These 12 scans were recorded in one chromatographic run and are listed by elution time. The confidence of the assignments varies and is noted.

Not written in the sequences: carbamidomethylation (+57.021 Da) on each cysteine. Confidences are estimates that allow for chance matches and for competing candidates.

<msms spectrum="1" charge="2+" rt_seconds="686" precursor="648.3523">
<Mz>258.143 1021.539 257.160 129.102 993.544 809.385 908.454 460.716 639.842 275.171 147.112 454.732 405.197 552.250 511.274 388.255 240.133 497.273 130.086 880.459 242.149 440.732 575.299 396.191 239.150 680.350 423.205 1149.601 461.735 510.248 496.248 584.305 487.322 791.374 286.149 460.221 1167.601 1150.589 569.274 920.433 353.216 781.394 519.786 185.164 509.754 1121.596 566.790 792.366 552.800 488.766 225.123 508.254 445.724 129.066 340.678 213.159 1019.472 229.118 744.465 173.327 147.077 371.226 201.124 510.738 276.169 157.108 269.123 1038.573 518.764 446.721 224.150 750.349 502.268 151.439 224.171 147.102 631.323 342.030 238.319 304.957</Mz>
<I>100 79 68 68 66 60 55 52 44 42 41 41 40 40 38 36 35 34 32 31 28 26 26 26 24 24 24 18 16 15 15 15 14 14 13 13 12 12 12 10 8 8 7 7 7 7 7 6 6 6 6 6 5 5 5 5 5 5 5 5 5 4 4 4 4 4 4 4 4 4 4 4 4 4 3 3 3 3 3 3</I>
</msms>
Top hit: REHEKEVLQK
Conf.: 99%
Mods: none; Matched intensity: 76%
Assignments:
129.102  y1-H2O
130.086  y1-NH3
147.112  y1
185.164  VL-CO internal
201.124  EV-CO internal
213.159  VL internal
229.118  EV internal
242.149  LQ internal
257.160  y2-H2O
258.143  y2-NH3
269.123  b2-NH3
275.171  y2
286.149  b2
340.678  b5 2+
371.226  y3-NH3
388.255  y3
396.191  b6-H2O 2+
405.197  b6 2+
423.205  b3
445.724  b7-H2O 2+
454.732  b7 2+
487.322  y4
497.273  y8-NH3 2+
502.268  b8-H2O 2+
511.274  b8 2+
552.250  b4
566.790  b9-NH3 2+
575.299  b9 2+
639.842  parent-NH3 2+
680.350  b5
744.465  y6
781.394  a6
791.374  b6-H2O
792.366  b6-NH3
809.385  b6
880.459  a7
908.454  b7
993.544  y8-NH3
1021.539  b8
1121.596  y9-H2O
1149.601  b9

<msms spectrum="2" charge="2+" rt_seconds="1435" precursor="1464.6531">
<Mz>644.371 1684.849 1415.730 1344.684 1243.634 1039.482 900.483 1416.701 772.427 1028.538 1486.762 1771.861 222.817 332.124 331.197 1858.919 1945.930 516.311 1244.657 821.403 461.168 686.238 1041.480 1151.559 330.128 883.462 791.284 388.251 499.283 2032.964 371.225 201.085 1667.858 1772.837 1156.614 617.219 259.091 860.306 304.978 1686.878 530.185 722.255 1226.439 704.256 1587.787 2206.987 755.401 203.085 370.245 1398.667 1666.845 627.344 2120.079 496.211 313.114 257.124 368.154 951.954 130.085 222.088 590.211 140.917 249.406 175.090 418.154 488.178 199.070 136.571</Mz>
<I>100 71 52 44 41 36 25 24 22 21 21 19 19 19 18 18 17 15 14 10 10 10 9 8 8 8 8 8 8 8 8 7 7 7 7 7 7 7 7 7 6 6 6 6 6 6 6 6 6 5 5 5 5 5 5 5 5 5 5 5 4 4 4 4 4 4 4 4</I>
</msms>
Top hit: MAEESSSSSSSSSPTAATSQQQQQQQLK
Conf.: 99%
Mods: none; Matched intensity: 74%
Assignments:
130.085  y1-NH3
175.090  a2
201.085  AE internal
203.085  b2
257.124  QQ internal
259.091  EE internal
330.128  AEE internal
332.124  b3
370.245  y3-H2O
371.225  y3-NH3
388.251  y3
461.168  b4
499.283  y4-NH3
516.311  y4
530.185  b5-H2O
617.219  b6-H2O
627.344  y5-NH3
644.371  y5
704.256  b7-H2O
722.255  b7
755.401  y6-NH3
772.427  y6
791.284  b8-H2O
883.462  y7-NH3
900.483  y7
1028.538  y8
1156.614  y9
1226.439  b13-H2O
1243.634  y10
1344.684  y11
1398.667  y12-NH3
1415.730  y12
1486.762  y13
1587.787  y14
1666.845  y15-H2O
1667.858  y15-NH3
1684.849  y15
1771.861  y16
1858.919  y17
1945.930  y18
2032.964  y19

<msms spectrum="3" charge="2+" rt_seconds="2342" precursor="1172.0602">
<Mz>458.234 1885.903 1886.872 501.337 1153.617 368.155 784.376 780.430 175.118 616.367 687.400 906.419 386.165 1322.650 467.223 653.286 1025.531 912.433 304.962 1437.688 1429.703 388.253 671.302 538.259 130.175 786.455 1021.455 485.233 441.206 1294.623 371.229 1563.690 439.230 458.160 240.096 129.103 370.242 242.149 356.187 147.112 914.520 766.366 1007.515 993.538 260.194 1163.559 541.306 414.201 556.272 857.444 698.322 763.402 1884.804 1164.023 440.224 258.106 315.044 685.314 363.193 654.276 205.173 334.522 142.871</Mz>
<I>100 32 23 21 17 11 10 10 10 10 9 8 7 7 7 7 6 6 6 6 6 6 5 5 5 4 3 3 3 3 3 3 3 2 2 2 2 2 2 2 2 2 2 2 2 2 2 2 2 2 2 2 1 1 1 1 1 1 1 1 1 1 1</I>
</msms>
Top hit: RKPSVPDTASPADDSFVDPGER
Conf.: 60%
Lower-ranked matches: another sequence or form [40%]
Assignments:
175.118  y1
440.224  y4-H2O
441.206  y4-NH3
458.234  y4
763.402  b7-NH3
780.430  b7
906.419  y8
1021.455  y9
1163.559  parent-NH3 2+
1322.650  b13
1437.688  b14
1563.690  y15
1885.903  b18

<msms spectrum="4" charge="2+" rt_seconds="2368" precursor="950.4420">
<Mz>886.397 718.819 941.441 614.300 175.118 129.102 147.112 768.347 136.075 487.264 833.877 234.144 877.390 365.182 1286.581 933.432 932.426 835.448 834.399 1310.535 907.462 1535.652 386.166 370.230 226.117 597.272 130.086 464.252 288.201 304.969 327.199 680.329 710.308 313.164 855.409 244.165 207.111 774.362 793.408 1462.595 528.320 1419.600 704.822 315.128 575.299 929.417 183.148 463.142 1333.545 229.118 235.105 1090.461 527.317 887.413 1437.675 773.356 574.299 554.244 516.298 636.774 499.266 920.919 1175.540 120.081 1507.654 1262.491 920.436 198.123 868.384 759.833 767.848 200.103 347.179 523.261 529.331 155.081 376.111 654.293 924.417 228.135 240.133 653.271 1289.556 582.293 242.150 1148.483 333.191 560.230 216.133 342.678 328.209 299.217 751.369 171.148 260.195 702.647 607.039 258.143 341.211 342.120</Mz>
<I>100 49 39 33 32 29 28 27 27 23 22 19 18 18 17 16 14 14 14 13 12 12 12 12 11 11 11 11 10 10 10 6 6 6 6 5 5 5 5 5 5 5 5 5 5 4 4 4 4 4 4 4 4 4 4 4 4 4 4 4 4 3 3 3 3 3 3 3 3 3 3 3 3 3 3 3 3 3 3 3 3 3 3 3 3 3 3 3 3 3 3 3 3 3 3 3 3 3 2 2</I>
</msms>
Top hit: RGREDESYNISEVMSK
Conf.: 99%
Mods: none; Matched intensity: 47%
Assignments:
129.102  y1-H2O
130.086  y1-NH3
136.075  Y immonium
147.112  y1
216.133  y2-H2O
228.135  NI internal
229.118  EV internal
234.144  y2
347.179  y3-H2O
365.182  y3
370.230  b3
464.252  y4
499.266  b4
554.244  b9 2+
597.272  b5-NH3
614.300  b5
654.293  b11 2+
680.329  y6
710.308  b12-NH3 2+
718.819  b12 2+
759.833  b13-NH3 2+
768.347  b13 2+
793.408  y7
833.877  b14 2+
868.384  b15-H2O 2+
877.390  b15 2+
907.462  y8
941.441  parent-H2O 2+
1090.461  b9-NH3
1286.581  y11
1419.600  b12-NH3

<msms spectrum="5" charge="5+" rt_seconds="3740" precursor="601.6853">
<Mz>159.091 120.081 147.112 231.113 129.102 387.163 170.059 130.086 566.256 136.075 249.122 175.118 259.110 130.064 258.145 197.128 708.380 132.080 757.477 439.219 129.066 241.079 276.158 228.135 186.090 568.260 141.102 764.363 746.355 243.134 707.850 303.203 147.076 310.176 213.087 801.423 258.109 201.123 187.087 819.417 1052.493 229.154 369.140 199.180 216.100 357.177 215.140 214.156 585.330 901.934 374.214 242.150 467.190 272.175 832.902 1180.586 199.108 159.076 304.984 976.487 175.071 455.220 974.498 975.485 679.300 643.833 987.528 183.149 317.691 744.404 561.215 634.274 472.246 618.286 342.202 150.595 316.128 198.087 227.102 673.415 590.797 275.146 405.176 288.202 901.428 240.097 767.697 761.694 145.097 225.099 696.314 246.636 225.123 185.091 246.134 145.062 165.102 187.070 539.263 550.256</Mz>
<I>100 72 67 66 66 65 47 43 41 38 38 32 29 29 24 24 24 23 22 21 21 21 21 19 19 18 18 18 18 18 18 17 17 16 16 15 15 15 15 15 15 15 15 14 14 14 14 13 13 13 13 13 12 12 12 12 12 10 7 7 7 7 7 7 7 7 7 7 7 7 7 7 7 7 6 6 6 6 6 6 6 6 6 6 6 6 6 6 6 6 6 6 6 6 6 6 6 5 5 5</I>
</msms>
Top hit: EFQLWEEQLHSYPHKDQLQEYEK
Conf.: 98%
Mods: none; Matched intensity: 42%
Assignments:
120.081  F immonium
129.102  y1-H2O
130.086  y1-NH3
136.075  Y immonium
147.112  y1
159.091  W immonium
249.122  a2
258.145  y2-H2O
259.110  b2-H2O
276.158  y2
357.177  DQL internal
387.163  b3-H2O
405.176  b3
439.219  y3
550.256  y4-H2O
568.260  y4
590.797  y9 2+
679.300  y5-NH3
696.314  y5
707.850  y11 2+
767.697  y18 3+
832.902  y13 2+
901.428  y14 2+
1052.493  y8
1180.586  y9

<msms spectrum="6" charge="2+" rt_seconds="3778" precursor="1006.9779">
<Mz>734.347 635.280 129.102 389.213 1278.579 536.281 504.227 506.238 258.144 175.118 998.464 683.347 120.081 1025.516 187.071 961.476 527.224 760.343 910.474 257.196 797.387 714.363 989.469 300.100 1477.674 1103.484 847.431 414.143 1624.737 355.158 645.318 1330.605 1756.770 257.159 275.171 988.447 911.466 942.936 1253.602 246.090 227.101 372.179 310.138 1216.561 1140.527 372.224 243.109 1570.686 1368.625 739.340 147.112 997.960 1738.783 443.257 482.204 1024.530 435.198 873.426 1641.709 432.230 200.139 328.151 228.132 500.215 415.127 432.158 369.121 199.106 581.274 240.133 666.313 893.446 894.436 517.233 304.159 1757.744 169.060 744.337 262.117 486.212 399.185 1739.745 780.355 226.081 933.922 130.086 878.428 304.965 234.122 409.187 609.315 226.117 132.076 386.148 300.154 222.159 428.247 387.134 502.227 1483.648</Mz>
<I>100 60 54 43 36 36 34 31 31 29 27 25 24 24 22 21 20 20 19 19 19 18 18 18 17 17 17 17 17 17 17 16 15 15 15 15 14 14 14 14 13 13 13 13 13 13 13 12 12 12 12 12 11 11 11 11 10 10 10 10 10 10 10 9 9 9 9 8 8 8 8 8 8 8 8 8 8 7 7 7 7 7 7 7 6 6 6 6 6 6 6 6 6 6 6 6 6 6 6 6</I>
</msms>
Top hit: KKDASDDLDDLNFFNQK
Conf.: 99%
Mods: none; Matched intensity: 50%
Assignments:
120.081  F immonium
129.102  y1-H2O
130.086  y1-NH3
147.112  y1
187.071  DA internal
200.139  LN-CO internal
228.132  LN internal
234.122  NF-CO internal
243.109  NQ internal
257.159  y2-H2O
257.196  b2
258.144  y2-NH3
262.117  NF internal
275.171  y2
372.224  b3
389.213  y3
409.187  NFF internal
443.257  b4
486.212  b9-NH3 2+
536.281  y4
645.318  b6
666.313  y5-NH3
683.347  y5
739.340  b13 2+
760.343  b7
780.355  y6-NH3
797.387  y6
873.426  b8
893.446  y7-NH3
910.474  y7
933.922  b16 2+
942.936  y16 2+
988.447  b9
997.960  parent-H2O 2+
998.464  parent-NH3 2+
1103.484  b10
1140.527  y9
1216.561  b11
1253.602  y10
1330.605  b12
1368.625  y11
1477.674  b13
1483.648  y12
1570.686  y13
1624.737  b14
1641.709  y14
1738.783  b15
1739.745  y15-NH3
1756.770  y15

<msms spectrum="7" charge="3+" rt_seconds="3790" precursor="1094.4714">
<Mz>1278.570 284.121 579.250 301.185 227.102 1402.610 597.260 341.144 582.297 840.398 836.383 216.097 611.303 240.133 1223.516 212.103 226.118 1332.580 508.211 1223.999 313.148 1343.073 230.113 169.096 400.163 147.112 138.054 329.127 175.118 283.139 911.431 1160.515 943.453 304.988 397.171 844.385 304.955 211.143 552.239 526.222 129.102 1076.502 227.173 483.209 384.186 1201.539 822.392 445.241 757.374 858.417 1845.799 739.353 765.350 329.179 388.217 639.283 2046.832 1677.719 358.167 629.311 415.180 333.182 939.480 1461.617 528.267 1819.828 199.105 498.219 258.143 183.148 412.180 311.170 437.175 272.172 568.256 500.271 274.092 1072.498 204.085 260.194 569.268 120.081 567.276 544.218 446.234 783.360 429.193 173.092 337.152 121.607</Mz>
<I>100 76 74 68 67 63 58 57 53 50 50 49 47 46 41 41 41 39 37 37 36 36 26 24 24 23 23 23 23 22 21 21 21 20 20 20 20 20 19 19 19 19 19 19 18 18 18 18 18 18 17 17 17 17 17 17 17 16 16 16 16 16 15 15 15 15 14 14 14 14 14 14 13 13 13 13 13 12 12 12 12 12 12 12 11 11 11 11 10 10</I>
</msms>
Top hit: GGPEGGAAPAAPCAAGSGPADTEMEEVFDHGSPGK
Conf.: 99%
Mods: only the fixed ones; Matched intensity: 53%
Assignments:
120.081  F immonium
129.102  y1-H2O
147.112  y1
212.103  b3
216.097  AGS internal
226.118  GPA internal
240.133  AAP internal
283.139  y6-NH3 2+
284.121  GPE internal
301.185  y3
311.170  AAPA internal
313.148  a4
329.127  APC internal
341.144  b4
388.217  y4
400.163  AAPC internal
412.180  PEGGA internal
437.175  b6-H2O
445.241  y5
508.211  b7-H2O
526.222  b7
544.218  PCAAGS internal
568.256  PAAPCA internal
569.268  a8
579.250  b8-H2O
582.297  y6
597.260  b8
765.350  b10
836.383  b11
844.385  y8
943.453  y9
1072.498  y10
1201.539  y11
1223.516  y24 2+
1332.580  y12
1343.073  y27 2+
1461.617  y13
1677.719  y15
1845.799  y17
2046.832  y20

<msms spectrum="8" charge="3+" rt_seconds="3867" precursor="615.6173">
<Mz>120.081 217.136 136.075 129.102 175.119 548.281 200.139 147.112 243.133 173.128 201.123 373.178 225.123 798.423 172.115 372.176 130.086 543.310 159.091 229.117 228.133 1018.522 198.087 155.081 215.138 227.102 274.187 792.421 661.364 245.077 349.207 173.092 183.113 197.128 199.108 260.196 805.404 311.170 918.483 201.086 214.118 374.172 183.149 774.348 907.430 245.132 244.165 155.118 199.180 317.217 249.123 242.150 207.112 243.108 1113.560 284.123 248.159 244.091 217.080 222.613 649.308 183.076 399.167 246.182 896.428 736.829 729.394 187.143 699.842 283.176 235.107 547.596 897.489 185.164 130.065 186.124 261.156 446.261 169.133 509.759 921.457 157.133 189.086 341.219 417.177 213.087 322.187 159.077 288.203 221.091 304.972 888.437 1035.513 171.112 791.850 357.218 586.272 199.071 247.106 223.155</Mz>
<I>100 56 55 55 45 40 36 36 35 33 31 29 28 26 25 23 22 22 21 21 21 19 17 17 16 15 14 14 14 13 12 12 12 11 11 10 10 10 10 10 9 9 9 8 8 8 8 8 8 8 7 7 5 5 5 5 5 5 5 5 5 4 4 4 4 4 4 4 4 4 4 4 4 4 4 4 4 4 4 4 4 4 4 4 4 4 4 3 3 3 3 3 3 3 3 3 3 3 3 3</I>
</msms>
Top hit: MLQDDEDTVHLPFER
Conf.: 99%
Mods: none; Matched intensity: 24%
Assignments:
120.081  F immonium
175.119  y1
217.136  a2
245.132  b2
374.172  PFE internal
548.281  y4
661.364  y5
736.829  y12 2+
791.850  y13-H2O 2+
798.423  y6
897.489  y7
1113.560  y9
Probably mixed in: VNPEDLEFIR (2+, m/z 616.32): b2 214.118, y2 288.203, b3 311.170, y6 792.421, y7 921.457, y8 1018.522

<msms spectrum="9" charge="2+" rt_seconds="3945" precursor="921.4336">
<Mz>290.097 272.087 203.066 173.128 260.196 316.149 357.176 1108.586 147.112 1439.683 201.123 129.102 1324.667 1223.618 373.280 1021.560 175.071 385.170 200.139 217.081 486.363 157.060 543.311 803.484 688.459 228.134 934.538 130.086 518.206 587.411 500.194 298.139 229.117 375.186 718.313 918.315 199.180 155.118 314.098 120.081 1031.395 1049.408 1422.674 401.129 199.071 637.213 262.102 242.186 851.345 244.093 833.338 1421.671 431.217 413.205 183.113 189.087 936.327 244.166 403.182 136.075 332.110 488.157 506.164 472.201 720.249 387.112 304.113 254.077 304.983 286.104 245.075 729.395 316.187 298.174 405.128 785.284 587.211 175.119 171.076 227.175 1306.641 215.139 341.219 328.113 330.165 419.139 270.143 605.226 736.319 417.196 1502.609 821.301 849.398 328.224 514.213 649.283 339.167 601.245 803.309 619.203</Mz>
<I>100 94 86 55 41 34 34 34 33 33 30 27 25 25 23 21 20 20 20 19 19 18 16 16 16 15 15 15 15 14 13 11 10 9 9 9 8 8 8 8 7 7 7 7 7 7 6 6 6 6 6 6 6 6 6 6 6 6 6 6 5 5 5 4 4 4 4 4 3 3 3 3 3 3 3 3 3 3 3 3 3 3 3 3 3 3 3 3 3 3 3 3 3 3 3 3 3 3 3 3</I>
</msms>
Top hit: SDSLDTDSSMDTTLILK
Conf.: 99%
Mods: none; Matched intensity: 76%
Assignments:
129.102  y1-H2O
130.086  y1-NH3
147.112  y1
173.128  SL-CO internal
175.071  a2
183.113  SL-H2O internal
189.087  DT-CO internal
199.071  DT-H2O internal
199.180  LI-CO internal
201.123  SL internal
203.066  b2
215.139  TL internal
217.081  DT internal
227.175  LI internal
229.117  LD internal
242.186  y2-H2O
260.196  y2
262.102  a3
272.087  b3-H2O
286.104  TDS-H2O internal
290.097  b3
298.139  DSL-H2O internal
298.174  TTL-H2O internal
304.113  TDS internal
314.098  DTD-H2O internal
316.149  DSL internal
316.187  TTL internal
328.224  TLI internal
330.165  LDT internal
332.110  DTD internal
373.280  y3
375.186  a4
385.170  b4-H2O
403.182  b4
417.196  SLDT internal
419.139  DTDS internal
486.363  y4
500.194  b5-H2O
518.206  b5
587.411  y5
601.245  b6-H2O
688.459  y6
803.309  b8-H2O
803.484  y7
1021.560  y9
1108.586  y10
1223.618  y11
1306.641  y12-H2O
1324.667  y12
1421.671  y13-H2O
1422.674  y13-NH3
1439.683  y13

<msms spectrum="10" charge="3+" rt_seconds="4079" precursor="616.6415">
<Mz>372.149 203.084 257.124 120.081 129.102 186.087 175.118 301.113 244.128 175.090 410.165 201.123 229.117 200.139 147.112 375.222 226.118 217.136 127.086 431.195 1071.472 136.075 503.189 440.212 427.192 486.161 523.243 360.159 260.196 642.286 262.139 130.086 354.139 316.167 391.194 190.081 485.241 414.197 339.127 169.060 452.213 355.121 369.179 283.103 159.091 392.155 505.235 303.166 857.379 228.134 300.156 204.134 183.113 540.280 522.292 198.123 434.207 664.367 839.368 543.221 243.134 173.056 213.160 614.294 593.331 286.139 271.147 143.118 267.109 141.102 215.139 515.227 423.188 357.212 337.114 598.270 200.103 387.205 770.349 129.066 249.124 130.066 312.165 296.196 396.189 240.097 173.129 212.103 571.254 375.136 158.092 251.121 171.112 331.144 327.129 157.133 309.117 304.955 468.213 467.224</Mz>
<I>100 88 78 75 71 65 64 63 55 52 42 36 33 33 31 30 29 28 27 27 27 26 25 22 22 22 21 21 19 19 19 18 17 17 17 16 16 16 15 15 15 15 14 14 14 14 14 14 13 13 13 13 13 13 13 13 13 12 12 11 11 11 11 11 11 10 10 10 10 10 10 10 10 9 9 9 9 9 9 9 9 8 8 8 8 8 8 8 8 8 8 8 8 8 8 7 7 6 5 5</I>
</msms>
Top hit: FEEHVQSVDIAAFDKI
Conf.: 90%
Mods: none; Matched intensity: 14%
Assignments:
120.081  F immonium
249.124  a2
260.196  y2
357.212  y3-H2O
375.222  y3
515.227  a4
522.292  y4
543.221  b4
593.331  y5
614.294  a5
642.286  b5
664.367  y6
770.349  b6
839.368  b7-H2O
857.379  b7
1071.472  b9

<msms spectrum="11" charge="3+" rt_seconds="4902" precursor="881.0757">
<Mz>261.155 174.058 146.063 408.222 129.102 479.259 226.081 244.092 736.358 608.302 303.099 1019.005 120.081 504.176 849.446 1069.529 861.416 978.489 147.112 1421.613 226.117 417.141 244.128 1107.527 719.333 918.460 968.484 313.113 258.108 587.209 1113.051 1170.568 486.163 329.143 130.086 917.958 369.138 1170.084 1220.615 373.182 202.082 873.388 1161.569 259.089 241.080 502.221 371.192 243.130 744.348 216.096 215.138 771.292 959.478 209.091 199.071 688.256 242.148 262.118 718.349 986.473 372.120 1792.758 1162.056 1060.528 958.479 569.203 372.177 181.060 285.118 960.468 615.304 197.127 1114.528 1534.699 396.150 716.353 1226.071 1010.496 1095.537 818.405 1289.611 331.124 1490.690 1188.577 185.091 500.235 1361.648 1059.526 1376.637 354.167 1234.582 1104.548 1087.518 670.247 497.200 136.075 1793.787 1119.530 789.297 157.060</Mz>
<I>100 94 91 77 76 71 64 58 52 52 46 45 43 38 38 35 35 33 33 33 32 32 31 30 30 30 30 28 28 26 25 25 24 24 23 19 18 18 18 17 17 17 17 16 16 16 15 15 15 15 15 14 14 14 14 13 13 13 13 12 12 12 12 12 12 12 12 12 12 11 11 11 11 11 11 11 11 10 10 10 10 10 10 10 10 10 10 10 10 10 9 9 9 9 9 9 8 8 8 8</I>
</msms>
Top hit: [+42.0106]-MENSTTTISREELEELQEAFNK
Conf.: 99%
Mods: acetylation on the N-terminus; Matched intensity: 79%
Assignments:
120.081  F immonium
129.102  y1-H2O
130.086  y1-NH3
146.063  a1
147.112  y1
174.058  b1
197.127  TI-H2O internal
202.082  NS internal
215.138  TI internal
216.096  EN-CO internal
226.081  EN-H2O internal
241.080  EE-H2O internal
242.148  LQ internal
244.092  EN internal
244.128  y2-NH3
258.108  QE internal
259.089  EE internal
261.155  y2
262.118  FN internal
303.099  b2
313.113  ENS-H2O internal
329.143  QEA internal
331.124  ENS internal
354.167  EEL-H2O internal
371.192  ELQ internal
372.177  EEL internal
373.182  SRE internal
408.222  y3
417.141  b3
479.259  y4
486.163  b4-H2O
500.235  EELQ internal
502.221  SREE internal
504.176  b4
587.209  b5-H2O
608.302  y5
688.256  b6-H2O
718.349  y6-H2O
719.333  y6-NH3
736.358  y6
789.297  b7-H2O
849.446  y7
861.416  y14 2+
917.958  y15 2+
918.460  y15 2+ 13C
959.478  y16-H2O 2+
960.468  y8-H2O
968.484  y16 2+
978.489  y8
1010.496  y17-NH3 2+
1019.005  y17 2+
1060.528  y18-H2O 2+
1069.529  y18 2+
1107.527  y9
1113.051  y19 2+
1220.615  y10
1226.071  y21-NH3 2+
1234.582  y21 2+
1421.613  b12
1534.699  b13

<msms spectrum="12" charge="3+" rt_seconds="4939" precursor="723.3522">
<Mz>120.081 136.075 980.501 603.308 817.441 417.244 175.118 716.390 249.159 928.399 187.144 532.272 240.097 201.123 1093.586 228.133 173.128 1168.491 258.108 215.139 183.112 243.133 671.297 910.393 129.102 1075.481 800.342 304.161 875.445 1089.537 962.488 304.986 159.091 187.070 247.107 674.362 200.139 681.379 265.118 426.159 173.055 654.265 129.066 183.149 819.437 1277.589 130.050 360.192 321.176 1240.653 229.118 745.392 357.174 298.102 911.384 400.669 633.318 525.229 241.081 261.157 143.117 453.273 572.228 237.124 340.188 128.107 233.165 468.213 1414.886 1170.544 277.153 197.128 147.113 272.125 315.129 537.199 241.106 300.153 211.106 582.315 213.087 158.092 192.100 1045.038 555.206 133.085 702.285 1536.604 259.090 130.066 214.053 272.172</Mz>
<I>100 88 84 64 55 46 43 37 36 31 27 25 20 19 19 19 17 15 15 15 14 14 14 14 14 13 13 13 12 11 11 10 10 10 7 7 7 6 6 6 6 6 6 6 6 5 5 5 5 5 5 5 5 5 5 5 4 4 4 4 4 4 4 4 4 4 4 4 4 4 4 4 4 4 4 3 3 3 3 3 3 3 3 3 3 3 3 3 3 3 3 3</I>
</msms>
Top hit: QVEQGEEQFLYTLADLER
Conf.: 99%
Mods: none; Matched intensity: 77%
Assignments:
120.081  F immonium
136.075  Y immonium
158.092  y1-NH3
175.118  y1
187.070  GE internal
187.144  TL-CO internal
197.128  TL-H2O internal
200.139  a2
201.123  VE-CO internal
211.106  b2-NH3
215.139  TL internal
228.133  b2
229.118  VE internal
233.165  FL-CO internal
237.124  YT-CO internal
240.097  EQ-H2O internal
241.081  EE-H2O internal
243.133  LE internal
247.107  YT-H2O internal
249.159  LY-CO internal
258.108  EQ internal
259.090  EE internal
261.157  FL internal
265.118  YT internal
277.153  LY internal
300.153  LAD internal
304.161  y2
315.129  EQG internal
357.174  b3
417.244  y3
525.229  b5-NH3
532.272  y4
603.308  y5
654.265  b6-NH3
671.297  b6
716.390  y6
800.342  b7
817.441  y7
910.393  b8-H2O
928.399  b8
962.488  y8-H2O
980.501  y8
1093.586  y9
1170.544  b10-H2O
1240.653  y10

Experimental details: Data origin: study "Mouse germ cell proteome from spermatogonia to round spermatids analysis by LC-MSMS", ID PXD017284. Species of origin: Mus musculus. Proteomic profiling of mouse male germ cells isolated at nine sub-stages of spermatogenesis, from spermatogonia through meiosis to round spermatids. Each sample's peptides were split into five high-pH fractions and each fraction was analysed three times. Recorded for this sample: material: male germ cells; fraction: fraction 1. The protein sample was treated with trypsin for digestion. Precursors were fragmented using HCD; instrument: Q Exactive HF.